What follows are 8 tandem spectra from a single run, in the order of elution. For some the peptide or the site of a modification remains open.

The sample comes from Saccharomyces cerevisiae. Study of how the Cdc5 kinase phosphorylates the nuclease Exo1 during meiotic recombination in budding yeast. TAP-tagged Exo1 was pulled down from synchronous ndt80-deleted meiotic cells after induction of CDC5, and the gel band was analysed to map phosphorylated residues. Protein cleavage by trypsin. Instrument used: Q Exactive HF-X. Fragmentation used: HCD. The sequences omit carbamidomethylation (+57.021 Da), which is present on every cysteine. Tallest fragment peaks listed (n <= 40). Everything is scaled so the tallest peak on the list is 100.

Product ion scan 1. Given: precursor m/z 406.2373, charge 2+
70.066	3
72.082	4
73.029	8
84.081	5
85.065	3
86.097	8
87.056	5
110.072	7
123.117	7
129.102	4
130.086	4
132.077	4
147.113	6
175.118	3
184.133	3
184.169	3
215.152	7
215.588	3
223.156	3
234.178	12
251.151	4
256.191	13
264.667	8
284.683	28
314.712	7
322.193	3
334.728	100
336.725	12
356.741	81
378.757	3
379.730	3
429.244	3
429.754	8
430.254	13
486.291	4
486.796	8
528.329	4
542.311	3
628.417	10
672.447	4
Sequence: HLIDSVK
Match confidence: 0.75
Peak identities:
- imm. V, 72.08
- imm. K-NH3, 84.08
- imm. L/I, 86.10
- imm. H, 110.07
- y1-H2O, 129.10
- y1-NH3, 130.09
- y1, 147.11
- a2, 223.16
- b2, 251.15

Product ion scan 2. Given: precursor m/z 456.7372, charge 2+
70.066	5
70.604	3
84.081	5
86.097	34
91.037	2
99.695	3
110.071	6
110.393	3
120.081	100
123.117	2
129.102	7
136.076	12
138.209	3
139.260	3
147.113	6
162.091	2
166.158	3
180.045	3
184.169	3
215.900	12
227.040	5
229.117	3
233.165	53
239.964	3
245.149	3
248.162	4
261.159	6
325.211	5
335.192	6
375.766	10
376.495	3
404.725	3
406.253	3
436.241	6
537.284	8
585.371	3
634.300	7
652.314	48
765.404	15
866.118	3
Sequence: FLDTTSTK
Match confidence: 0.99
Peak identities:
- imm. K-NH3, 84.08
- imm. L/I, 86.10
- imm. F, 120.08
- y1-H2O, 129.10
- y1, 147.11
- int(LD), 229.12
- a2, 233.17
- y2, 248.16
- b2, 261.16
- y3, 335.19
- y4, 436.24
- y5, 537.28
- y6-H2O, 634.30
- y6, 652.31
- y7, 765.40

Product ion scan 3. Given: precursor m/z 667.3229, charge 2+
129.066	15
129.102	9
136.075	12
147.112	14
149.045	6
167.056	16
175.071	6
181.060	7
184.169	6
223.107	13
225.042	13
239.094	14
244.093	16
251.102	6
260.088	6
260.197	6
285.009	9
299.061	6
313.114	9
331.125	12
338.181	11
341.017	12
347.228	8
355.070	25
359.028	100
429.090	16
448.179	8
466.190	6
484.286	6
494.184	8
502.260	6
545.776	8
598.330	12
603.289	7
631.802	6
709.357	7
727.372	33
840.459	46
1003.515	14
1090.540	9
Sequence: AGDSYIENHSLK
Match confidence: 0.99
Peak identities:
- b2, 129.07
- y1-H2O, 129.10
- imm. Y, 136.08
- y1, 147.11
- int(SY-CO), 223.11
- b3, 244.09
- int(SY), 251.10
- int(GDS), 260.09
- y2, 260.20
- b4-H2O, 313.11
- b4, 331.13
- int(HSL), 338.18
- y3, 347.23
- a5, 466.19
- y4, 484.29
- b5, 494.18
- y8++, 502.26
- y9++, 545.78
- y5, 598.33
- y10++, 603.29
- y11++, 631.80
- y6-H2O, 709.36
- y6, 727.37
- y7, 840.46
- y8, 1003.52
- y9, 1090.54

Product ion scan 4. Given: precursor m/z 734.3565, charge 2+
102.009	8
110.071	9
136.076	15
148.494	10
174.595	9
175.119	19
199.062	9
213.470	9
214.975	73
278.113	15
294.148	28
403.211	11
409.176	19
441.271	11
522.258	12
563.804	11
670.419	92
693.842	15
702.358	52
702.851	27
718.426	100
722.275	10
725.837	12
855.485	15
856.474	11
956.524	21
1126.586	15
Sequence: YNSM(ox)THPVAIYR
Match confidence: 0.90
Peak identities:
- imm. H, 110.07
- imm. Y, 136.08
- y1, 175.12
- b2, 278.11
- precursor-CH4SO++, 702.36
- y6, 718.43
- precursor-NH3++, 725.84
- y7, 855.49
- y8, 956.52

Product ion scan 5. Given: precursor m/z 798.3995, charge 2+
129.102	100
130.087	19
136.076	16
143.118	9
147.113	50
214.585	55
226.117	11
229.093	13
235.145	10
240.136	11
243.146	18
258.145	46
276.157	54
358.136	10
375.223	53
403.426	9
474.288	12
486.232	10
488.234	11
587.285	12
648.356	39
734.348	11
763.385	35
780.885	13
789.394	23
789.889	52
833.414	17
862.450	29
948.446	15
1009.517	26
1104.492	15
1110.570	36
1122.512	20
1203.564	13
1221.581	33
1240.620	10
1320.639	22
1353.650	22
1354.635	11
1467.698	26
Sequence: KNNETFVDSSVVEK
Match confidence: 0.99
Peak identities:
- y1-H2O, 129.10
- y1-NH3, 130.09
- y1, 147.11
- b2-NH3, 226.12
- int(NN), 229.09
- b2, 243.15
- y2-H2O, 258.15
- y2, 276.16
- int(NNE), 358.14
- y3, 375.22
- y4, 474.29
- b4, 486.23
- b5, 587.29
- y6, 648.36
- b6, 734.35
- y7, 763.39
- precursor-H2O++, 789.39
- precursor-NH3++, 789.89
- b7, 833.41
- y8, 862.45
- b8, 948.45
- y9, 1009.52
- b10-H2O, 1104.49
- y10, 1110.57
- b10, 1122.51
- b11-H2O, 1203.56
- b11, 1221.58
- b12, 1320.64
- y12, 1353.65
- y13, 1467.70

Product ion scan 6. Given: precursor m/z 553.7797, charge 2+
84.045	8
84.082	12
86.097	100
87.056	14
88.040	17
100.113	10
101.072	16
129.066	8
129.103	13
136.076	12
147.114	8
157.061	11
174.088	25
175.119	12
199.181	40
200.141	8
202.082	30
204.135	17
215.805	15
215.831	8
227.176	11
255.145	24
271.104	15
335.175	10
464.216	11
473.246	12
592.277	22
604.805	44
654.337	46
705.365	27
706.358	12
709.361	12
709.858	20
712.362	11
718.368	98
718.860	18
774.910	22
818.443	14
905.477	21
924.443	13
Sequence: NSSLIQEMGK
Match confidence: 0.99
Peak identities:
- imm. E-H2O, 84.05
- imm. K-NH3, 84.08
- imm. L/I, 86.10
- a1, 87.06
- imm. Q, 101.07
- y1-H2O, 129.10
- y1, 147.11
- a2, 174.09
- b2, 202.08
- y2, 204.14
- b3-H2O, 271.10
- y3, 335.18
- y4, 464.22
- y5, 592.28
- y6, 705.37
- y7, 818.44
- y8, 905.48

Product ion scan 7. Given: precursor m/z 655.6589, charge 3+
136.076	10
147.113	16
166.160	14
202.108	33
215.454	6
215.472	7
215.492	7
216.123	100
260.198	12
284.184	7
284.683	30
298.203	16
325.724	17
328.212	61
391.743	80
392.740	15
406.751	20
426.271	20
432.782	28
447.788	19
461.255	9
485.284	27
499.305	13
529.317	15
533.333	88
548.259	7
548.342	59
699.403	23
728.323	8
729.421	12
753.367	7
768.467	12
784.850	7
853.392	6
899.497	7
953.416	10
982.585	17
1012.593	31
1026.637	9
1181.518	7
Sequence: (pyro)-QIVHFDDDIDHHLHLK
Match confidence: 0.90
Peak identities:
- y1, 147.11
- y2, 260.20
- y6++, 392.74
- b4, 461.26
- b12++, 728.32
- b13++, 784.85
- b14++, 853.39
- y7, 899.50
- b8, 953.42
- y8, 1012.59
- b10, 1181.52

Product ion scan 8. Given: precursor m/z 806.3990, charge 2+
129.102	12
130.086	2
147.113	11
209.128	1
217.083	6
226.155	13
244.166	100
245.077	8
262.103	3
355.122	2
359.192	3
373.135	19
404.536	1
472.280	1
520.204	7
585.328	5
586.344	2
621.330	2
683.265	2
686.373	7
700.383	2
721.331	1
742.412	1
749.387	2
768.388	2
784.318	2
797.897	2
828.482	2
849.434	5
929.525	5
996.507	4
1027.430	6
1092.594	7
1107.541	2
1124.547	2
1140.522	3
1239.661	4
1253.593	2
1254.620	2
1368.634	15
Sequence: DEQFYTKDIIDPK
Match confidence: 0.99
Peak identities:
- y1-H2O, 129.10
- y1-NH3, 130.09
- y1, 147.11
- a2, 217.08
- y2-H2O, 226.16
- y2, 244.17
- b2, 245.08
- b3-H2O, 355.12
- y3, 359.19
- b3, 373.14
- y4, 472.28
- b4, 520.20
- b5, 683.27
- y6, 700.38
- b6, 784.32
- y7, 828.48
- y8, 929.53
- b8, 1027.43
- y9, 1092.59
- b9, 1140.52
- y10, 1239.66
- b11, 1368.63